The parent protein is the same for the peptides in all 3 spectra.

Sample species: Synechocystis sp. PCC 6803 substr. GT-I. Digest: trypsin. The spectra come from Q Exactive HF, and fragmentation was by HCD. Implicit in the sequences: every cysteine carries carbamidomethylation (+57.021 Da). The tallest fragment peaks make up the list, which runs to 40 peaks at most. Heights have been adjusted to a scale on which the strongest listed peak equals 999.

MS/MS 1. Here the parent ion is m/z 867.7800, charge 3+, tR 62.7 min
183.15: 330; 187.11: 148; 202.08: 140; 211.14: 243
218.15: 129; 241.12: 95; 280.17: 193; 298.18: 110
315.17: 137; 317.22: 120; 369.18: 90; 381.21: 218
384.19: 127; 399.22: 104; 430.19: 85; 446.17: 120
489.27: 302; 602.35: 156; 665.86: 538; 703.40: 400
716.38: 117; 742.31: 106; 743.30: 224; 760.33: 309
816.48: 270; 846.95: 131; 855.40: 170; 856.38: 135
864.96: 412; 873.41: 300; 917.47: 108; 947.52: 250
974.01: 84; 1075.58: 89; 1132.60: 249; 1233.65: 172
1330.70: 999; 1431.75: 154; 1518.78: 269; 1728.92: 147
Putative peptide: NSLDAMGAIPISTPTGQMITLGDVAK (confidence 0.99)
Identified fragments: 183.15 is int(IP-CO) | 202.08 is b(2)+ | 211.14 is int(IP) | 218.15 is y(2)+ | 280.17 is int(PIS-H2O) | 298.18 is int(PIS) | 315.17 is b(3)+ | 317.22 is y(3)+ | 384.19 is int(PTGQ) | 399.22 is int(PIST) | 430.19 is b(4)+ | 489.27 is y(5)+ | 602.35 is y(6)+ | 665.86 is y(13)++ | 703.40 is y(7)+ | 716.38 is y(14)++ | 742.31 is b(8)-H2O+ | 743.30 is b(8)-NH3+ | 760.33 is b(8)+ | 816.48 is y(8)+ | 855.40 is b(9)-H2O+ | 856.38 is b(9)-NH3+ | 864.96 is y(17)++ | 873.41 is b(9)+ | 947.52 is y(9)+ | 1075.58 is y(10)+ | 1132.60 is y(11)+ | 1233.65 is y(12)+ | 1330.70 is y(13)+ | 1431.75 is y(14)+ | 1518.78 is y(15)+ | 1728.92 is y(17)+

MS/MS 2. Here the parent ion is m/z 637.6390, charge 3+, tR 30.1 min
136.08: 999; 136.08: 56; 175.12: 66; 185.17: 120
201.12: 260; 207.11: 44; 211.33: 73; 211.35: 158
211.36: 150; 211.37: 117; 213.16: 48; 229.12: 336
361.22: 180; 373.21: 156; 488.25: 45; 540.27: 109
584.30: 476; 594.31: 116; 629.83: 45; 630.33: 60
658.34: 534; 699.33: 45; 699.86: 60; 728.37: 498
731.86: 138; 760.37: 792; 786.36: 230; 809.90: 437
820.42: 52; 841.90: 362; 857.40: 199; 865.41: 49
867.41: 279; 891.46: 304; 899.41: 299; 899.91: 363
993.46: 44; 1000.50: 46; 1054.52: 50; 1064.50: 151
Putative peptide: IDYGM(+15.99)GANVVNREDVSR (confidence 0.99)
Identified fragments: 136.08 is Imm-Y | 175.12 is y(1)+ | 201.12 is a(2)+ | 229.12 is b(2)+ | 361.22 is y(3)+ | 594.31 is y(10)++ | 629.83 is y(11)++ | 630.33 is y(11)++ iso1 | 658.34 is y(12)++ | 699.86 is y(13)-CH4SO++ | 728.37 is y(14)-CH4SO++ | 731.86 is y(13)++ | 760.37 is y(14)++ | 809.90 is y(15)-CH4SO++ | 841.90 is y(15)++ | 867.41 is y(16)-CH4SO++ | 899.41 is y(16)++ | 899.91 is y(16)++ iso1

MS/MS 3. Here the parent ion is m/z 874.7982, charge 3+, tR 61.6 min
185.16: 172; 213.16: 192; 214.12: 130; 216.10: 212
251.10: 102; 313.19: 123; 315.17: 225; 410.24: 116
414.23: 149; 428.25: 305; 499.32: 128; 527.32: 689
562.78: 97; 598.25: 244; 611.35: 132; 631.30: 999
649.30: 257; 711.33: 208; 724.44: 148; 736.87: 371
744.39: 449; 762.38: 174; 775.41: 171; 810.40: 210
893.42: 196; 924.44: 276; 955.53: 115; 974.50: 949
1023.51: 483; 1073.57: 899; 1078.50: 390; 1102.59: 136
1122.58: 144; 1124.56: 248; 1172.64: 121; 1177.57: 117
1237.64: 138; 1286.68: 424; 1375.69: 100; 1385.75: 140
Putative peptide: IVSQVPEDQQLVNVVVMLPETER (confidence 0.99)
Identified fragments: 185.16 is a(2)+ | 213.16 is b(2)+ | 214.12 is int(VN) | 216.10 is int(SQ) | 313.19 is int(VNV) | 315.17 is int(VSQ) | 410.24 is b(4)-H2O+ | 414.23 is int(VSQV) | 428.25 is b(4)+ | 499.32 is a(5)+ | 527.32 is b(5)+ | 598.25 is int(PEDQQ) | 631.30 is y(5)+ | 711.33 is int(PEDQQL) | 744.39 is y(6)+ | 974.50 is y(8)+ | 1073.57 is y(9)+ | 1124.56 is b(10)+ | 1172.64 is y(10)+ | 1237.64 is b(11)+ | 1286.68 is y(11)+ | 1385.75 is y(12)+

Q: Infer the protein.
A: Cation or drug efflux system protein (slr0794, Q55935).

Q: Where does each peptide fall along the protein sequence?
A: IVSQVPEDQQLVNVVVMLPETER (751-773), NSLDAMGAIPISTPTGQMITLGDVAK (774-799), IDYGMGANVVNREDVSR (800-816).

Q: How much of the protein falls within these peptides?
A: 66 of 1054 residues covered (6%).